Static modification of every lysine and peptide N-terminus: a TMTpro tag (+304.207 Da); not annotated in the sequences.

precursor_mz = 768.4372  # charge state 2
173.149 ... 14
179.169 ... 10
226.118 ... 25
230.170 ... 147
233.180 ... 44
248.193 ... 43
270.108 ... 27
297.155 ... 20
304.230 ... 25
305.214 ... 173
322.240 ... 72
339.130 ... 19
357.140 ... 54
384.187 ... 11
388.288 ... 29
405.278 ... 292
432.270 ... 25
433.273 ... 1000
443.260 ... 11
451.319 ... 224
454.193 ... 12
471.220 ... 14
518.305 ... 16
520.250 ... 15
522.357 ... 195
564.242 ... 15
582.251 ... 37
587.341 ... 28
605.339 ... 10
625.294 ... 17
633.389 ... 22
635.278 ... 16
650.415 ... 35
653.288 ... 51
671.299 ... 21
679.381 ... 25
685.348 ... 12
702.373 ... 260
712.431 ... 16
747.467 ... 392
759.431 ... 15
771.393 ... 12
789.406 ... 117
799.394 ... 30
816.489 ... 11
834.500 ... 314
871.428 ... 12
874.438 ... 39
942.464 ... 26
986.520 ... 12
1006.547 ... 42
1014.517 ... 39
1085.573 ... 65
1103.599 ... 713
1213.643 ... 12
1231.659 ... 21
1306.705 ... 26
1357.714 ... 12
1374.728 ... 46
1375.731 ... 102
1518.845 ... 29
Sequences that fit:
1) QPGDSPQAK (confidence 0.99)
Calculated mass: 1534.8601 Da; Precursor mass error: -0.1 ppm; Share of listed intensity explained: 79%; Bond coverage: 8 of 8; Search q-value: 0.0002; Residues the ladder does not order: none
Ion assignments:
173.149 ... 14 (unassigned)
179.169 ... 10 (unassigned)
226.118 ... 25 (int(PQ))
230.170 ... 147 (unassigned)
233.180 ... 44 (unassigned)
248.193 ... 43 (unassigned)
270.108 ... 27 (int(PGD))
297.155 ... 20 (int(PQA))
304.230 ... 25 (unassigned)
305.214 ... 173 (cleaved tag)
322.240 ... 72 (unassigned)
339.130 ... 19 (unassigned)
357.140 ... 54 (int(PGDS))
384.187 ... 11 (int(SPQA))
388.288 ... 29 (unassigned)
405.278 ... 292 (a1)
432.270 ... 25 (unassigned)
433.273 ... 1000 (b1)
443.260 ... 11 (unassigned)
451.319 ... 224 (y1)
454.193 ... 12 (int(PGDSP))
471.220 ... 14 (unassigned)
518.305 ... 16 (unassigned)
520.250 ... 15 (unassigned)
522.357 ... 195 (y2)
564.242 ... 15 (unassigned)
582.251 ... 37 (int(PGDSPQ))
587.341 ... 28 (b3)
605.339 ... 10 (unassigned)
625.294 ... 17 (unassigned)
633.389 ... 22 (y3-NH3)
635.278 ... 16 (unassigned)
650.415 ... 35 (y3)
653.288 ... 51 (unassigned)
671.299 ... 21 (unassigned)
679.381 ... 25 (unassigned)
685.348 ... 12 (b4-NH3)
702.373 ... 260 (b4)
712.431 ... 16 (unassigned)
747.467 ... 392 (y4)
759.431 ... 15 (prec-H2O++)
771.393 ... 12 (b5-H2O)
789.406 ... 117 (b5)
799.394 ... 30 (unassigned)
816.489 ... 11 (y5-H2O)
834.500 ... 314 (y5)
871.428 ... 12 (unassigned)
874.438 ... 39 (unassigned)
942.464 ... 26 (unassigned)
986.520 ... 12 (a7)
1006.547 ... 42 (y7)
1014.517 ... 39 (b7)
1085.573 ... 65 (unassigned)
1103.599 ... 713 (y8)
1213.643 ... 12 (unassigned)
1231.659 ... 21 (unassigned)
1306.705 ... 26 (unassigned)
1357.714 ... 12 (unassigned)
1374.728 ... 46 (unassigned)
1375.731 ... 102 (unassigned)
1518.845 ... 29 (unassigned)

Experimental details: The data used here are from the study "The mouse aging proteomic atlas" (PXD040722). The sample was obtained from Mus musculus. Recorded for this sample: strain: C57BL/6J; genotype: wild type; mixed in run: ages 6, 15, 24 and 30 months. The protease here was trypsin. Spectra from Orbitrap Fusion Lumos.